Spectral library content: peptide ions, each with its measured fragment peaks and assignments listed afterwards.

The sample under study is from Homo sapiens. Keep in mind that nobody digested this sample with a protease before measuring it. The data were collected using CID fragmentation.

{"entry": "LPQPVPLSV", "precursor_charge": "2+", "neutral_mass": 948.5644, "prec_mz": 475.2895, "peak_list": {"151.129": 0.11,"151.137": 0.11,"178.248": 0.17,"205.118": [0.05, "y2"],"222.935": 0.04,"279.171": 0.04,"301.162": 0.04,"361.153": 0.04,"397.243": [0.09, "y4-H2O"],"412.045": 0.04,"415.255": [0.97, "y4"],"426.298": 0.06,"432.764": 0.04,"439.139": 0.04,"444.311": 0.32,"456.821": 0.04,"457.151": 0.08,"457.275": 0.15,"457.344": 0.07,"457.379": 0.04,"457.812": 0.05,"457.975": 0.05,"458.326": 0.04,"492.832": 0.05,"492.869": 0.04,"493.015": 0.08,"493.791": 0.05,"493.828": 0.05,"493.889": 0.04,"494.050": 0.04,"511.806": 0.06,"532.316": 0.06,"535.324": [1.00, "b5"],"577.868": 0.04,"611.378": [0.05, "y6"],"670.327": 0.06,"722.290": 0.05,"745.463": [0.11, "b7"],"817.401": 0.11,"832.493": [0.13, "b8"]}}
Est. probability: 90%

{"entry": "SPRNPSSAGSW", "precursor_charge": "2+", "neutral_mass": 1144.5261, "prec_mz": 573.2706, "peak_list": {"178.245": 0.41,"188.071": 0.30,"205.097": [0.34, "y1"],"292.129": [0.27, "y2"],"331.139": [0.24, "y3-H2O"],"341.193": [0.18, "b3"],"349.150": [0.22, "y3"],"402.177": [0.09, "y4-H2O"],"420.189": [0.15, "y4"],"433.255": 0.08,"444.707": 0.13,"453.216": 0.26,"455.237": [0.36, "b4"],"462.220": [0.37, "b10-H2O++"],"471.225": [0.41, "b10++"],"489.211": [0.09, "y5-H2O"],"507.219": [0.31, "y5"],"532.773": 0.46,"541.327": 0.09,"541.759": 0.10,"546.256": 0.16,"551.246": 0.08,"555.259": 0.75,"556.312": 0.08,"565.097": 0.09,"592.691": 0.08,"627.778": 0.08,"639.322": [0.40, "b6"],"659.356": 0.08,"691.305": [0.28, "y7"],"708.343": [0.10, "b7-H2O"],"726.354": [0.44, "b7"],"797.391": [1.00, "b8"],"805.346": [0.17, "y8"],"815.801": 0.08,"854.414": [0.43, "b9"],"941.446": [0.94, "b10"],"961.447": [0.08, "y9"],"981.526": 0.09,"1072.658": 0.08}}
Est. probability: 99%

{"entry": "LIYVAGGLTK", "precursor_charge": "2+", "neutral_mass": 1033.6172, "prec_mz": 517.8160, "peak_list": {"151.133": 0.02,"178.245": 0.02,"199.181": [0.18, "a2"],"227.175": [0.18, "b2"],"345.217": 0.03,"390.239": [0.09, "b3"],"404.732": [0.06, "y8++"],"418.266": [0.02, "y4"],"447.259": [0.02, "IYVA internal"],"461.276": [0.01, "y9++"],"461.313": [0.03, "a4"],"466.267": 0.01,"475.288": [0.20, "y5"],"489.308": [0.08, "b4"],"532.349": [0.02, "a5"],"546.325": [0.19, "y6"],"560.345": [0.12, "b5"],"617.366": [0.02, "b6"],"645.394": [0.14, "y7"],"787.471": [0.03, "b8"],"808.457": [1.00, "y8"],"812.429": 0.01,"888.520": [0.03, "b9"]}}
Est. probability: 99%

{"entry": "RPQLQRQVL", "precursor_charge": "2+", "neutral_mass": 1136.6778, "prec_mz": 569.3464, "peak_list": {"151.133": 0.33,"178.247": 0.29,"254.162": [0.21, "b2"],"294.179": 0.07,"364.209": [0.12, "b3-H2O"],"381.723": [0.09, "b6-NH3++"],"382.220": [0.06, "b3"],"390.235": [0.23, "b6++"],"445.752": [0.18, "b7-NH3++"],"454.265": [0.11, "b7++"],"456.257": 0.09,"463.269": 0.07,"474.275": 0.08,"481.288": 0.08,"483.281": 0.06,"489.802": 0.24,"495.281": [0.19, "b8-NH3++"],"495.714": 0.08,"503.799": [0.37, "b8++"],"504.294": 0.52,"512.805": 1.00,"537.316": 0.21,"539.823": 0.15,"543.318": 0.06,"551.328": 0.08,"551.749": 0.07,"551.829": 0.15,"552.322": 0.07,"604.775": 0.09,"616.323": 0.06,"623.363": [0.14, "b5"],"666.882": 0.07,"715.391": 0.27,"756.472": [0.08, "y6"],"762.438": [0.06, "b6-NH3"],"779.461": [0.08, "b6"],"843.448": 0.55,"890.494": [0.09, "b7-NH3"],"981.587": [0.29, "y8"],"1078.634": 0.10}}
Est. probability: 99%

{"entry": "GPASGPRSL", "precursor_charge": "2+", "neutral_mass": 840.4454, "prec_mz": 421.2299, "peak_list": {"127.087": [0.04, "a2"],"151.133": 0.07,"155.082": [0.10, "b2"],"178.242": 0.05,"178.252": 0.02,"187.144": 0.26,"215.139": 0.14,"226.118": [0.11, "b3"],"285.155": [0.02, "a4"],"295.139": [0.05, "b4-H2O"],"305.195": 0.06,"313.151": [0.14, "b4"],"314.200": 1.00,"335.187": [0.06, "y7-H2O++"],"352.160": [0.06, "b5-H2O"],"355.683": [0.03, "b8++"],"362.708": 0.03,"370.172": [0.08, "b5"],"392.720": [0.04, "y8++"],"394.705": 0.06,"398.227": 0.02,"399.253": 0.02,"401.528": 0.03,"403.191": 0.03,"403.220": 0.20,"403.871": 0.03,"404.042": 0.02,"404.210": 0.04,"439.843": 0.03,"472.288": [0.27, "y4"],"499.299": 0.04,"529.309": [0.37, "y5"],"566.789": 0.03,"598.332": [0.03, "y6-H2O"],"610.366": 0.02,"616.342": [0.46, "y6"],"627.394": 0.61,"669.368": [0.04, "y7-H2O"],"687.378": [0.19, "y7"],"710.358": [0.02, "b8"]}}
Est. probability: 99%